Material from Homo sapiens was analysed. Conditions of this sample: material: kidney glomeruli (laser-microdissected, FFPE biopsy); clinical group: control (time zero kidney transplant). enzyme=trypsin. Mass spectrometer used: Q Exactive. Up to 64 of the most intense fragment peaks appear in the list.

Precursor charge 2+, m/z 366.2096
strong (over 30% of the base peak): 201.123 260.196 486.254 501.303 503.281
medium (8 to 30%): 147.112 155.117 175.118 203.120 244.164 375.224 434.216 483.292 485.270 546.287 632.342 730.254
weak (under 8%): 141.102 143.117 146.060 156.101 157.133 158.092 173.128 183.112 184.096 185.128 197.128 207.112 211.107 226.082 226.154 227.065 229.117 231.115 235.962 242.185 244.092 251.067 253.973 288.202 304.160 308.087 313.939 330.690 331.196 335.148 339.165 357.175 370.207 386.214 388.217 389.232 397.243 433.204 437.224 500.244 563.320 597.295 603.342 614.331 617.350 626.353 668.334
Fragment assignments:
147.11,y1 +K
244.16,y2 +P
331.20,y3 +S
388.22,y4 +G
501.30,y5 +I
632.34,y6 +M
231.12,b2 +VM
226.15,y2-H2O
370.21,y4-H2O
483.29,y5-H2O
614.33,y6-H2O
203.12,a2
Peptide: VMIGSPK (confidence 99%)
Molecular formula: C32H58N8O9S
Precursor mass error: -0.1 ppm
Explained intensity: 24%
Bonds covered: 6 of 6
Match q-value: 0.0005
Taxon: Homo sapiens
Precursor neutral mass: 730.405 Da